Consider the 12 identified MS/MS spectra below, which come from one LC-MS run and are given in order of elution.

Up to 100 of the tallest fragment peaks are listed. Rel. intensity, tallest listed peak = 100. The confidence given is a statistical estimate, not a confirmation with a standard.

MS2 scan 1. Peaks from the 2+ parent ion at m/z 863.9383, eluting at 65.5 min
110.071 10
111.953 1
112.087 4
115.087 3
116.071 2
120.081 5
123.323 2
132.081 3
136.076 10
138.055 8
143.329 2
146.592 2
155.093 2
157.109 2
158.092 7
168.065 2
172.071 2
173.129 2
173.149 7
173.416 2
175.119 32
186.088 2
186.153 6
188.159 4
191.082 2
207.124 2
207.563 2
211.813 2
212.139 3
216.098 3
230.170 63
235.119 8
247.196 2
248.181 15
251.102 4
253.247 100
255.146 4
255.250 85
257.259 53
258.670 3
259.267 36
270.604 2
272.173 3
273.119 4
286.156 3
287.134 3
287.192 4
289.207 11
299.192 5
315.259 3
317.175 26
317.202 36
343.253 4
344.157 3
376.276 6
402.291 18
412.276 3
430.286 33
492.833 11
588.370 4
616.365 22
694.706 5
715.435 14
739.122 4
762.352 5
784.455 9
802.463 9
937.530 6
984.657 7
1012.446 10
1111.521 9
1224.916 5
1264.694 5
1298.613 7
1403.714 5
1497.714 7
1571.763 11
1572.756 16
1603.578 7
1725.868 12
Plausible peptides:
- (+229.16)-SIWVSYWSQADR (confidence 0.99)
PTMs: a TMT 6/10/11-plex tag on the N-terminus; Error: -3.3 ppm; Residues the ladder does not order: W7-D11
Peak labels: imm. R-NH3 at 112.087; imm. Y at 136.076; y1-H2O+ at 157.109; y1-NH3+ at 158.092; y1+ at 175.119; intact tag at 230.170; y2-NH3+ at 273.119; int(SQA) at 287.134; a1+ at 289.207; b1+ at 317.202; y3-NH3+ at 344.157; a2+ at 402.291; b2-H2O+ at 412.276; b2+ at 430.286; a3+ at 588.370; b3+ at 616.365; b4+ at 715.435; y6+ at 762.352; b5-H2O+ at 784.455; b5+ at 802.463; y8+ at 1012.446; y9+ at 1111.521

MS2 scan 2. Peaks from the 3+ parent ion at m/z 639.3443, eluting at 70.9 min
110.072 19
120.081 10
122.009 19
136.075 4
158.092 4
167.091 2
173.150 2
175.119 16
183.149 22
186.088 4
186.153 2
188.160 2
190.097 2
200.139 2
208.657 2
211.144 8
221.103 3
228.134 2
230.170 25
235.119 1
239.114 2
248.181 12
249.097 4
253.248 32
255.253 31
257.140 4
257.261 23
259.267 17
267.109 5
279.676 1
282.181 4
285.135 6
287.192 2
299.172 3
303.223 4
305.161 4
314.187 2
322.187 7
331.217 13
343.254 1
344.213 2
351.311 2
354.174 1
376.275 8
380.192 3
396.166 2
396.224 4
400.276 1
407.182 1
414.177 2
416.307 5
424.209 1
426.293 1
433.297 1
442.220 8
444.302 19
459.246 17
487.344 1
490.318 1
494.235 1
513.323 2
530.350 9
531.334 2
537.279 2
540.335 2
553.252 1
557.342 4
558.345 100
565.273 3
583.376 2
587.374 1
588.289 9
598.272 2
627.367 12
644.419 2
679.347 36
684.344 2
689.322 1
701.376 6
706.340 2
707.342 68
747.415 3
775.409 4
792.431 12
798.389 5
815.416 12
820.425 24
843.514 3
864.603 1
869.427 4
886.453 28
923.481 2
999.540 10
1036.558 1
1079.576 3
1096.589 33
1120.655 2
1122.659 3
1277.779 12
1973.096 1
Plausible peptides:
- [+229.1629]-TLNC[+45.9877]LPIANIEHFR (confidence 0.90)
Peak labels: imm. H at 110.072; imm. F at 120.081; y1-NH3+ at 158.092; y1+ at 175.119; int(LP-CO) at 183.149; int(AN) at 186.088; int(LN-CO) at 200.139; int(LP) at 211.144; int(LN) at 228.134; intact tag at 230.170; int(EH-CO) at 239.114; int(EH-H2O) at 249.097; int(HF-CO) at 257.140; int(EH) at 267.109; int(PIA) at 282.181; int(HF) at 285.135; int(IAN) at 299.172; a1+ at 303.223; y2-NH3+ at 305.161; y2+ at 322.187; b1+ at 331.217; int(IEH) at 380.192; int(EHF-H2O) at 396.166; int(PIAN) at 396.224; int(EHF) at 414.177; a2+ at 416.307; b2-H2O+ at 426.293; y3-NH3+ at 442.220; b2+ at 444.302; y3+ at 459.246; int(NIEH) at 494.235; a3+ at 530.350; b3-H2O+ at 540.335; b3+ at 558.345; y4+ at 588.289; a4+ at 679.347; y5-NH3+ at 684.344; y5+ at 701.376; b4+ at 707.342; a5+ at 792.431; y6-NH3+ at 798.389; y6+ at 815.416; b5+ at 820.425; y7-NH3+ at 869.427; y7+ at 886.453; y8+ at 999.540; y9+ at 1096.589

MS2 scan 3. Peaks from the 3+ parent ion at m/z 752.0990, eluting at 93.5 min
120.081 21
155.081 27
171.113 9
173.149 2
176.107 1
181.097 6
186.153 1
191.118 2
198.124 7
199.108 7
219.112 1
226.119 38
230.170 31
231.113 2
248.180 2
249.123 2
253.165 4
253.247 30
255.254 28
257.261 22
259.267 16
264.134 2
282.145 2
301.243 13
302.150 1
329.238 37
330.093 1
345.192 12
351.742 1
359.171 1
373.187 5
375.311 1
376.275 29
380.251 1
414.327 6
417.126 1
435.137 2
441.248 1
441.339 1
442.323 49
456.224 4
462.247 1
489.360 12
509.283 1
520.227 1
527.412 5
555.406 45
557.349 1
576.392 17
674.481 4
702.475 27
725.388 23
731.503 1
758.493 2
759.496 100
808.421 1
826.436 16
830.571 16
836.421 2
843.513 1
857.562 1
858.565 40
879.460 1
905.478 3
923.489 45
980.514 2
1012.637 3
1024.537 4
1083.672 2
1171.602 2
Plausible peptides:
- [+229.1629]-VIIFGVPGAFTPTC[+45.9877]SLK[+229.1629] (confidence 0.90)
Peak labels: imm. F at 120.081; int(PG) at 155.081; int(TP-CO) at 171.113; int(TP-H2O) at 181.097; int(AF-CO) at 191.118; int(TP) at 199.108; int(AF) at 219.112; int(PGA) at 226.119; intact tag at 230.170; int(FT-H2O) at 231.113; int(FT) at 249.123; a1+ at 301.243; b1+ at 329.238; int(PGAF) at 373.187; y1+ at 376.275; a2+ at 414.327; int(PTC[+45.9877]S) at 435.137; b2+ at 442.323; y6++ at 462.247; y2+ at 489.360; a3+ at 527.412; b3+ at 555.406; y3+ at 576.392; a4+ at 674.481; b4+ at 702.475; y4+ at 725.388; a5+ at 731.503; b5+ at 759.496; y5-H2O+ at 808.421; y5+ at 826.436; a6+ at 830.571; b6+ at 858.565; y6-H2O+ at 905.478; y6+ at 923.489; b8+ at 1012.637; y7+ at 1024.537; b9+ at 1083.672; y8+ at 1171.602

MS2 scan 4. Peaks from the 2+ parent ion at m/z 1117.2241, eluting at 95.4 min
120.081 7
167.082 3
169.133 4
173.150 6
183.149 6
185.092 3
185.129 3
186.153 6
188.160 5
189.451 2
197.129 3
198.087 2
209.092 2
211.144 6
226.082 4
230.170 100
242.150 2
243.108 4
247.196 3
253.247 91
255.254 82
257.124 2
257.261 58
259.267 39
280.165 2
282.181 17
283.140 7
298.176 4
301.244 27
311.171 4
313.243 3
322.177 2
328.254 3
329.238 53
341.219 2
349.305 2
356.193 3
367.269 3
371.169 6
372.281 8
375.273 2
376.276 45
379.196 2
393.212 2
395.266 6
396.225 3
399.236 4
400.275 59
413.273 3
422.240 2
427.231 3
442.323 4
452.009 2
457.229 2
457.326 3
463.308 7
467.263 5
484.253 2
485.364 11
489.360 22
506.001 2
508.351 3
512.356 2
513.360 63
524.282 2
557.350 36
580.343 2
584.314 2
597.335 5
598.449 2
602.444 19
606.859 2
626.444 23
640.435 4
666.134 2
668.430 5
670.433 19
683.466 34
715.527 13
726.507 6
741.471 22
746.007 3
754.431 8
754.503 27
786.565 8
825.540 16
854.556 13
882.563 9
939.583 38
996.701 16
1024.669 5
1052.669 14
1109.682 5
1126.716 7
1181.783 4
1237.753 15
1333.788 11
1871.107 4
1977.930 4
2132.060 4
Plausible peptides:
- (+229.16)-VALLGAAGGIGQPLALLIK(+229.16) (confidence 0.99)
PTMs: a TMT 6/10/11-plex tag on the N-terminus and a TMT 6/10/11-plex tag on K19; Error: -0.1 ppm; Residues the ladder does not order: P13-L14
Peak labels: int(PL-CO) at 183.149; int(AL) at 185.129; int(PL) at 211.144; intact tag at 230.170; int(LGA) at 242.150; int(GAAG) at 257.124; int(PLA) at 282.181; int(GQP) at 283.140; a1+ at 301.244; b1+ at 329.238; int(GIGQ) at 356.193; a2+ at 372.281; y1+ at 376.276; int(PLAL) at 395.266; int(IGQP) at 396.225; b2+ at 400.275; a3+ at 485.364; y2+ at 489.360; int(PLALL) at 508.351; b3+ at 513.360; a4+ at 598.449; y3+ at 602.444; b4+ at 626.444; b5+ at 683.466; y4+ at 715.527; a6+ at 726.507; b6+ at 754.503; y5+ at 786.565; b7+ at 825.540; b8+ at 882.563; b9+ at 939.583; y7+ at 996.701; a10+ at 1024.669; b10+ at 1052.669; b11+ at 1109.682; y9+ at 1181.783; b12+ at 1237.753

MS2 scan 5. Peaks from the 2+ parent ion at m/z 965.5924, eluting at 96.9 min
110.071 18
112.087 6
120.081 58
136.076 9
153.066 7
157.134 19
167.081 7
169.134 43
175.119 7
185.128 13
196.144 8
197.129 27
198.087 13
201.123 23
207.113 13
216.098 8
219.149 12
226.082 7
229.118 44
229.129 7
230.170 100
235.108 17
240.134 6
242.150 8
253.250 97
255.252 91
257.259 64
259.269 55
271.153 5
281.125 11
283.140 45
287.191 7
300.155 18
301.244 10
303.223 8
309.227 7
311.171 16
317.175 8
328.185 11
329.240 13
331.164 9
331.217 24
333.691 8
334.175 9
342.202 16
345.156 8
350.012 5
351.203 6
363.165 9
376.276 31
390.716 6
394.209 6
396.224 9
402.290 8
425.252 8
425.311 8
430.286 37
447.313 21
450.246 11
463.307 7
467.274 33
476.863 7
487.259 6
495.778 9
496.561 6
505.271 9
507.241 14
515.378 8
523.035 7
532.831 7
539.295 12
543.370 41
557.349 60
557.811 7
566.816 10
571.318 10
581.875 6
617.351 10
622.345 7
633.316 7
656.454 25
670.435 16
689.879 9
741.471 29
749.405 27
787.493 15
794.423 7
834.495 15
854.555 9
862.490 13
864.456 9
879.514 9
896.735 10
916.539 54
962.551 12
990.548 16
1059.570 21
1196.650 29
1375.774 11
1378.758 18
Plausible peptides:
- (+229.16)-TVLIMELINNIAK(+229.16) (confidence 0.90)
PTMs: a TMT 6/10/11-plex tag on the N-terminus and a TMT 6/10/11-plex tag on K13; Error: -1.9 ppm; Residues the ladder does not order: L7-I11
Peak labels: intact tag at 230.170; a1+ at 303.223; b1+ at 331.217; y1+ at 376.276; a2+ at 402.290; b2+ at 430.286; y2+ at 447.313; a3+ at 515.378; b3+ at 543.370; b4+ at 656.454; b5+ at 787.493; b6+ at 916.539

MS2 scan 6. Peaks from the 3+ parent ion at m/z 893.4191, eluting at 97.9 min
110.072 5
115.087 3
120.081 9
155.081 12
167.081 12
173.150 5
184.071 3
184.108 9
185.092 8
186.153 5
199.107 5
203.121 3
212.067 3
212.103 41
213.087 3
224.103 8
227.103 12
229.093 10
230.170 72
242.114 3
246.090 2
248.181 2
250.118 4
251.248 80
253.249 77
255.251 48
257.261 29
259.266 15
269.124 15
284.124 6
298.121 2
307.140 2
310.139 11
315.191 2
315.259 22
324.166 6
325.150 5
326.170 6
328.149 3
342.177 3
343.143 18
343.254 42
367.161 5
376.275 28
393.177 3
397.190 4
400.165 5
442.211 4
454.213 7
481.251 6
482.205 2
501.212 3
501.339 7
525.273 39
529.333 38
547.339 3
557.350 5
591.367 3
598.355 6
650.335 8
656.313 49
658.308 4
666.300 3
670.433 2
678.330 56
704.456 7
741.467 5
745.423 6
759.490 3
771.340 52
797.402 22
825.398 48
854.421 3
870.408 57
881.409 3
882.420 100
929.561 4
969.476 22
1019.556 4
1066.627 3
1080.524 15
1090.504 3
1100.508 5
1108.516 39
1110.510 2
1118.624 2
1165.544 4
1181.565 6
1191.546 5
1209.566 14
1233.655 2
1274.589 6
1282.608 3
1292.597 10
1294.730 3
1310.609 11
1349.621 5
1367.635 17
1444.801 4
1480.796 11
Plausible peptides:
- [+229.1629]-IWC[+45.9877]FGPETTGPNMVVDMC[+45.9877]K[+229.1629] (confidence 0.90)
Peak labels: imm. F at 120.081; int(GP) at 155.081; int(PN-CO) at 184.108; int(PE-CO) at 199.107; int(PN) at 212.103; int(PE) at 227.103; intact tag at 230.170; int(NM) at 246.090; int(GPN) at 269.124; int(GPE) at 284.124; int(PET-H2O) at 310.139; a1+ at 315.259; int(PET) at 328.149; int(PNM) at 343.143; b1+ at 343.254; y1+ at 376.275; int(GPNM) at 400.165; int(PNMV) at 442.211; a2+ at 501.339; y2+ at 525.273; b2+ at 529.333; a3+ at 650.335; y3+ at 656.313; b3+ at 678.330; y4+ at 771.340; a4+ at 797.402; b4+ at 825.398; a5+ at 854.421; y5+ at 870.408; b5+ at 882.420; y6+ at 969.476; a7+ at 1080.524; b7-H2O+ at 1090.504; y7+ at 1100.508; b7+ at 1108.516; a8+ at 1181.565; b8-H2O+ at 1191.546; b8+ at 1209.566; a9+ at 1282.608; b9-H2O+ at 1292.597; b9+ at 1310.609; b10-H2O+ at 1349.621; b10+ at 1367.635

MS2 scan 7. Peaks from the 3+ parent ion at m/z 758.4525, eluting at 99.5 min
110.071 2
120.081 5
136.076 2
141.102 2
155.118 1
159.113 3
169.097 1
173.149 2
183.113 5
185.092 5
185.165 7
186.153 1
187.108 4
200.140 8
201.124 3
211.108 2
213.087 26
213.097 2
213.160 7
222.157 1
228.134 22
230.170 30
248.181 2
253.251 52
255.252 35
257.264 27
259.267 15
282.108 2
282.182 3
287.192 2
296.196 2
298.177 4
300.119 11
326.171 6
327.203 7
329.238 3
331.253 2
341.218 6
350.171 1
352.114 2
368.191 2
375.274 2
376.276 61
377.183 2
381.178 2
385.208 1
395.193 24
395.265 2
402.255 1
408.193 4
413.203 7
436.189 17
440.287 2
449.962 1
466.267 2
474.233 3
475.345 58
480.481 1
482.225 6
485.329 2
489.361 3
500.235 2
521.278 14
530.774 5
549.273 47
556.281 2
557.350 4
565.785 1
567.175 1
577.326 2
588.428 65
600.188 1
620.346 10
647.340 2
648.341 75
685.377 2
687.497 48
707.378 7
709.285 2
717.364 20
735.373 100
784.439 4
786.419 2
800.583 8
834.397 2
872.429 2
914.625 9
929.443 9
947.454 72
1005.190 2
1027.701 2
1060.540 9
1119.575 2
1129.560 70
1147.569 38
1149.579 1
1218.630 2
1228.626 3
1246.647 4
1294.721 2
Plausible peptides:
- [+229.1629]-GC[+45.9877]IVSPDLSVLNLVIVK[+229.1629] (confidence 0.90)
Peak labels: int(VS-CO) at 159.113; int(VS-H2O) at 169.097; int(LS-H2O) at 183.113; int(SP) at 185.092; int(IV-CO) at 185.165; int(VS) at 187.108; int(LN-CO) at 200.140; int(LS) at 201.124; int(PD) at 213.087; int(IV) at 213.160; int(LN) at 228.134; intact tag at 230.170; int(SPD-H2O) at 282.108; b1+ at 287.192; int(SPD) at 300.119; int(PDL) at 326.171; int(VLN) at 327.203; int(LNL) at 341.218; y1+ at 376.276; a2+ at 408.193; int(SPDL) at 413.203; b2+ at 436.189; int(VLNL) at 440.287; y2+ at 475.345; a3+ at 521.278; b3+ at 549.273; y3+ at 588.428; a4+ at 620.346; b4+ at 648.341; y4+ at 687.497; a5+ at 707.378; b5-H2O+ at 717.364; b5+ at 735.373; y5+ at 800.583; y6+ at 914.625; b7-H2O+ at 929.443; b7+ at 947.454; y7+ at 1027.701; b8+ at 1060.540; a9+ at 1119.575; b9-H2O+ at 1129.560; b9+ at 1147.569; b10-H2O+ at 1228.626; b10+ at 1246.647

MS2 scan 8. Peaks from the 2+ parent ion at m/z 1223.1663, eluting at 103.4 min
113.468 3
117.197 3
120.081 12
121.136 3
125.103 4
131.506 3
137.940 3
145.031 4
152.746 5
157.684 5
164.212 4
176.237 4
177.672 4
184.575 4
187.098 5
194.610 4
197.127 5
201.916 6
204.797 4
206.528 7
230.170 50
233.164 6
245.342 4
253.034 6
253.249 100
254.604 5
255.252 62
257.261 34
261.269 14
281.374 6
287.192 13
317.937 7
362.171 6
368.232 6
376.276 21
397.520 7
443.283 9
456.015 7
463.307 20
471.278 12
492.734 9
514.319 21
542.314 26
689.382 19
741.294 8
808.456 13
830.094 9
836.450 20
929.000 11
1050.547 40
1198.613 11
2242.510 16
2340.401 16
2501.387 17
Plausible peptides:
- (+229.16)-GPSAFFVDFLMGGVSAAVSK(+229.16) (confidence 0.90)
PTMs: a TMT 6/10/11-plex tag on the N-terminus and a TMT 6/10/11-plex tag on K20; Error: +0.0 ppm; Protein: ADP/ATP translocase (KIW84_073782, A0A9D4ZZ34); Species: Pisum sativum; Residues the ladder does not order: P2-S3, V7-D8, F9-V18
Peak labels: imm. F at 120.081; intact tag at 230.170; b1+ at 287.192; int(FVD) at 362.171; y1+ at 376.276; a3+ at 443.283; y2+ at 463.307; b3+ at 471.278; a4+ at 514.319; b4+ at 542.314; b5+ at 689.382; a6+ at 808.456; b6+ at 836.450; b8+ at 1050.547

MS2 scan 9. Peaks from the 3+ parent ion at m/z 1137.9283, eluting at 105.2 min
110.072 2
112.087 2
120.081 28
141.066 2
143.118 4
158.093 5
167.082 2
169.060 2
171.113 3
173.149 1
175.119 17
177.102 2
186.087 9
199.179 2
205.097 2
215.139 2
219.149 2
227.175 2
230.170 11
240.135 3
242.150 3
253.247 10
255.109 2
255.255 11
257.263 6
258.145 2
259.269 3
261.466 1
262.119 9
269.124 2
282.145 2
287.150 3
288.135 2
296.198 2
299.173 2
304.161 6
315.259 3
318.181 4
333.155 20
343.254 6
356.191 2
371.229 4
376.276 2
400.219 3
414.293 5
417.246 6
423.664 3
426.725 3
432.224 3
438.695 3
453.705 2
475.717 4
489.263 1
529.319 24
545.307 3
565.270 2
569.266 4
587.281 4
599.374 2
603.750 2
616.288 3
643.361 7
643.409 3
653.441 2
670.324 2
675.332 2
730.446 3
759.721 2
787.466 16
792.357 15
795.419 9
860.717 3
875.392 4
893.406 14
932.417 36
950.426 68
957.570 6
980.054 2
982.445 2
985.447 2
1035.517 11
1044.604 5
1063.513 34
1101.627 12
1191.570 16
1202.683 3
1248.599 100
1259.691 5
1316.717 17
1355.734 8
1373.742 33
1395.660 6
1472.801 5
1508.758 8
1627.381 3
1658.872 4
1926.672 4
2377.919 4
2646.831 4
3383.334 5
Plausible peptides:
- [+229.1629]-LADNC[+45.9877]TGLQGFLVFNAVGGGTGSGLGSLLLER (confidence 0.90)
Peak labels: imm. R-NH3 at 112.087; imm. F at 120.081; int(GL-CO) at 143.118; y1-NH3+ at 158.093; int(GL) at 171.113; y1+ at 175.119; int(GF-CO) at 177.102; int(QG) at 186.087; int(LL-CO) at 199.179; int(GF) at 205.097; int(LL) at 227.175; intact tag at 230.170; int(SGL-H2O) at 240.135; int(LQ) at 242.150; int(SGL) at 258.145; int(FN) at 262.119; int(GLQ) at 299.173; y2+ at 304.161; a1+ at 315.259; int(GFL) at 318.181; int(QGF) at 333.155; b1+ at 343.254; int(GLQG) at 356.191; int(LGSL) at 371.229; y3-NH3+ at 400.219; b2+ at 414.293; y3+ at 417.246; int(VFNA) at 432.224; b3+ at 529.319; b4+ at 643.361; y5+ at 643.409; y6+ at 730.446; y7+ at 787.466; b5+ at 792.357; b6-H2O+ at 875.392; b6+ at 893.406; b7-H2O+ at 932.417; b7+ at 950.426; y9+ at 957.570; a8+ at 1035.517; y10+ at 1044.604; b8+ at 1063.513; y11+ at 1101.627; b9+ at 1191.570; y12+ at 1202.683; b10+ at 1248.599; y13+ at 1259.691; y14+ at 1316.717; y15-H2O+ at 1355.734; y15+ at 1373.742; b11+ at 1395.660; y16+ at 1472.801; b12+ at 1508.758

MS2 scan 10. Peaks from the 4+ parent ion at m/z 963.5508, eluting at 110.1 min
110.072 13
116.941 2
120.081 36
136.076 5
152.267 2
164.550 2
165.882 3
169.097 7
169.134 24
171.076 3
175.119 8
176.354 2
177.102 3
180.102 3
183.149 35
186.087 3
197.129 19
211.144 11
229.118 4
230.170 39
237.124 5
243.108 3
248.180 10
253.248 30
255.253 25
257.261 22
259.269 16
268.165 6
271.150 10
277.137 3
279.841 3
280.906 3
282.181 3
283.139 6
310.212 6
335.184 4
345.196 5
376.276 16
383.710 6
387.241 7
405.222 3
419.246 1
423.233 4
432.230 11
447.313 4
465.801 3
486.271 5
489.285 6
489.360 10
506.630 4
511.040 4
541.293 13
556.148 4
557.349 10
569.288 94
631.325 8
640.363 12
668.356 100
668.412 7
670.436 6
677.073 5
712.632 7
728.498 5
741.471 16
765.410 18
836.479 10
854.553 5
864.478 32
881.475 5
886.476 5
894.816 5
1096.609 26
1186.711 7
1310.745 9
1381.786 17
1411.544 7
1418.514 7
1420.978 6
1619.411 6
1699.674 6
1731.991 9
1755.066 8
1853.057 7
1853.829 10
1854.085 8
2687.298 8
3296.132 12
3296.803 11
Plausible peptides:
- (+229.16)-DSHVPVLAPLPIGFAVFMVHLATIPITGTGINPAR (confidence 0.90)
PTMs: a TMT 6/10/11-plex tag on the N-terminus; Error: +5.4 ppm; Residues the ladder does not order: A8-L21, T23-I24, P25-I26, T27-A34
Peak labels: imm. H at 110.072; imm. F at 120.081; y1+ at 175.119; intact tag at 230.170; int(PIG) at 268.165; int(LAP) at 282.181; int(NPA) at 283.139; int(PVL) at 310.212; b1+ at 345.196; int(HLAT) at 423.233; b2+ at 432.230; int(PIGFA) at 486.271; b7++ at 489.285; a3+ at 541.293; b3+ at 569.288; a4+ at 640.363; b4+ at 668.356; b5+ at 765.410; a6+ at 836.479; b6+ at 864.478; y9+ at 886.476; y11+ at 1096.609; y13+ at 1310.745; y14+ at 1381.786

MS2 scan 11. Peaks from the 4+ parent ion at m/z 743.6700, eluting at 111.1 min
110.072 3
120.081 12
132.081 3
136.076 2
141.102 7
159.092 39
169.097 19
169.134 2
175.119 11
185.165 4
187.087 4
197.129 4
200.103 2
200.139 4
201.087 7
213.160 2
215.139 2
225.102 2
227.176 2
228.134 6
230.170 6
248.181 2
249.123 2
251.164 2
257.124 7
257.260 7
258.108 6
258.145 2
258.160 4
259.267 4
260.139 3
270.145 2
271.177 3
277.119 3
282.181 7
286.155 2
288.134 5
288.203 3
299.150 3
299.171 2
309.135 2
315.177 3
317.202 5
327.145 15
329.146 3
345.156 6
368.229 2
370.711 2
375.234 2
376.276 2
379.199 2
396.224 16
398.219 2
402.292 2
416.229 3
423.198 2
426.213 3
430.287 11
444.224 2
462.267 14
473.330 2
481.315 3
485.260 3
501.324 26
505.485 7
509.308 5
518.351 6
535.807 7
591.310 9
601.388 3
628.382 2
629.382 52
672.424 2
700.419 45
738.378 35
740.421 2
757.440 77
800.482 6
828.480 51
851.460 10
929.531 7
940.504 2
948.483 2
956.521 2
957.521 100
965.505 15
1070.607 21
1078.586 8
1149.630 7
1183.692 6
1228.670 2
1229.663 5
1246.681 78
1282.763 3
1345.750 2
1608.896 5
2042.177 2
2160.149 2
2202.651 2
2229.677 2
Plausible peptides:
- (+229.16)-SLAQAGAEILVGTWVPALNIFESSLR (confidence 0.99)
PTMs: a TMT 6/10/11-plex tag on the N-terminus; Error: +4.3 ppm; Protein: Enoyl-[acyl-carrier-protein] reductase [NADH], chloroplastic (KIW84_034698, A0A9D4Y040); Species: Pisum sativum; Residues the ladder does not order: G12-W14
Peak labels: imm. F at 120.081; int(PA-CO) at 141.102; imm. W at 159.092; int(PA) at 169.097; int(VP-CO) at 169.134; y1+ at 175.119; int(LV-CO) at 185.165; int(VP) at 197.129; int(AQ) at 200.103; int(LN-CO) at 200.139; int(AE) at 201.087; int(LV) at 213.160; int(IL) at 227.176; int(LN) at 228.134; intact tag at 230.170; int(FE-CO) at 249.123; int(QAG) at 257.124; int(GAE) at 258.108; int(VGT) at 258.145; int(WV-CO) at 258.160; int(TW-CO) at 260.139; y2-NH3+ at 271.177; int(FE) at 277.119; int(PAL) at 282.181; int(WV) at 286.155; int(TW) at 288.134; y2+ at 288.203; int(ALN) at 299.171; b1+ at 317.202; int(GTW-H2O) at 327.145; int(AGAE) at 329.146; int(GTW) at 345.156; y3+ at 375.234; int(PALN) at 396.224; a2+ at 402.292; b2+ at 430.287; int(VGTW) at 444.224; y4+ at 462.267; a3+ at 473.330; b3+ at 501.324; int(PALNI) at 509.308; y5+ at 591.310; a4+ at 601.388; b4+ at 629.382; a5+ at 672.424; b5+ at 700.419; y6+ at 738.378; b6-NH3+ at 740.421; b6+ at 757.440; a7+ at 800.482; b7+ at 828.480; y7+ at 851.460; a8+ at 929.531; y8-NH3+ at 948.483; b8+ at 957.521; y8+ at 965.505; b9+ at 1070.607; y9+ at 1078.586; y10+ at 1149.630; b10+ at 1183.692; y11-H2O+ at 1228.670; y11-NH3+ at 1229.663; y11+ at 1246.681; b11+ at 1282.763; y12+ at 1345.750; b14-H2O+ at 1608.896

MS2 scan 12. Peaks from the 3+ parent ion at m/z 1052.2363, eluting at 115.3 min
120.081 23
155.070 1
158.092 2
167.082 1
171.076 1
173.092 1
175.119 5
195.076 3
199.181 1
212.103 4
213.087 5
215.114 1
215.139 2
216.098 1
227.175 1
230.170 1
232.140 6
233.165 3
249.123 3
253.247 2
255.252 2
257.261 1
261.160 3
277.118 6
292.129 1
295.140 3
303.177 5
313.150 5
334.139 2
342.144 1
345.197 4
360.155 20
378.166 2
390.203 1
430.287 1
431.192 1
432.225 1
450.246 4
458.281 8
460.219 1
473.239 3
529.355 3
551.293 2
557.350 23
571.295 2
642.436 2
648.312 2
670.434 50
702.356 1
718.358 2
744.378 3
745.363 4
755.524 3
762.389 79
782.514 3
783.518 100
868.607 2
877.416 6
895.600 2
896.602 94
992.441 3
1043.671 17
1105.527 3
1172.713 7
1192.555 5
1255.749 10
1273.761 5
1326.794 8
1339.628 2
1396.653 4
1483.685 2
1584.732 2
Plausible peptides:
- (+229.16)-DLVLLLFETALLTSGFSLDDPNTFAGR (confidence 0.99)
PTMs: a TMT 6/10/11-plex tag on the N-terminus; Error: +2.2 ppm; Protein: Heat shock protein 83 (KIW84_033455, A0A9D4Y1D3); Species: Pisum sativum; Residues the ladder does not order: A10-L12, P21-N22
Peak labels: imm. F at 120.081; y1-NH3+ at 158.092; int(TA) at 173.092; y1+ at 175.119; int(LL-CO) at 199.181; int(PN) at 212.103; int(DP) at 213.087; y2-NH3+ at 215.114; int(LT) at 215.139; int(NT) at 216.098; int(LL) at 227.175; intact tag at 230.170; y2+ at 232.140; int(LF-CO) at 233.165; int(TF) at 249.123; int(LF) at 261.160; int(FE) at 277.118; int(SGF) at 292.129; int(PNT-H2O) at 295.140; y3+ at 303.177; int(PNT) at 313.150; b1+ at 345.197; int(FET-H2O) at 360.155; int(FET) at 378.166; int(LFE) at 390.203; a2+ at 430.287; y4+ at 450.246; b2+ at 458.281; int(PNTF) at 460.219; a3+ at 529.355; y5+ at 551.293; b3+ at 557.350; a4+ at 642.436; y6-NH3+ at 648.312; b4+ at 670.434; y7-H2O+ at 744.378; y7-NH3+ at 745.363; a5+ at 755.524; y7+ at 762.389; b5+ at 783.518; a6+ at 868.607; y8+ at 877.416; b6+ at 896.602; y9+ at 992.441; b7+ at 1043.671; y10+ at 1105.527; b8+ at 1172.713; y11+ at 1192.555; b9-H2O+ at 1255.749; b9+ at 1273.761; b10-H2O+ at 1326.794; y12+ at 1339.628; y13+ at 1396.653; y14+ at 1483.685; y15+ at 1584.732

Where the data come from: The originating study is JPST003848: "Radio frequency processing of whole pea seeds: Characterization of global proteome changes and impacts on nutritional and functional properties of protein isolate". The sample was obtained from Lathyrus oleraceus subsp. oleraceus. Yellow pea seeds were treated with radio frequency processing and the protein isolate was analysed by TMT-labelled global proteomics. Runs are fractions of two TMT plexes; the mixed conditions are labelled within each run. Conditions of this sample: material: seed protein isolate. For digestion, trypsin was used. Measurements were performed with Q Exactive as the instrument.